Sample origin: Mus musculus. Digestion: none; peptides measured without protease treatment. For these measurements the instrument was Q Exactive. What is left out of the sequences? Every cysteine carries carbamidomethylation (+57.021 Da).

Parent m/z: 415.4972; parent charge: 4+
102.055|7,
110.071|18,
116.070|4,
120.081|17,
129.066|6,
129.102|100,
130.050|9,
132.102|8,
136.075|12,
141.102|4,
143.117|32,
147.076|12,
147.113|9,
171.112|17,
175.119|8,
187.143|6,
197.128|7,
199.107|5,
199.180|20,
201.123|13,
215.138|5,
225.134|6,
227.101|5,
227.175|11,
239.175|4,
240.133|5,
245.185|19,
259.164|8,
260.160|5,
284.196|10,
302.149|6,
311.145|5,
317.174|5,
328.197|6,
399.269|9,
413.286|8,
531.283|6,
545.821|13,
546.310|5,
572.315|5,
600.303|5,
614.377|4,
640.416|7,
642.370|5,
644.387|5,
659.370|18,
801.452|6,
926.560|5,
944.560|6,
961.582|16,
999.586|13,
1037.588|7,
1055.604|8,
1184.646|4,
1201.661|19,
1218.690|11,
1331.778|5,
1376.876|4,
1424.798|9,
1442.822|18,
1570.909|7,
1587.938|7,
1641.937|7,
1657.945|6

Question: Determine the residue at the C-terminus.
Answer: Glutamine (Q)

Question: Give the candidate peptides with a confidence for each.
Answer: AKQIQEARKAFKIQ
Reliability: 99%

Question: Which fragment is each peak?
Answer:
102.055  immonium E
120.081  immonium F
129.066  y1-H2O
130.050  y1-NH3
147.076  y1
260.160  y2
328.197  b3
545.821  y9++
944.560  y8-NH3
961.582  y8
1201.661  y10-NH3
1218.690  y10
1331.778  y11
1570.909  y13-NH3
1587.938  y13

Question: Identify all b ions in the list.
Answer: b3.

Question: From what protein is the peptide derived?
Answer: Glutathione S-transferase A1 (Gsta1, P13745), residues 210 to 223; number of other genes with the same peptide: 1.

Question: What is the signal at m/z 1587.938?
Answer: The peak at m/z 1587.938 belongs to y13, i.e. the last 13 residues (KQIQEARKAFKIQ), charge 1+.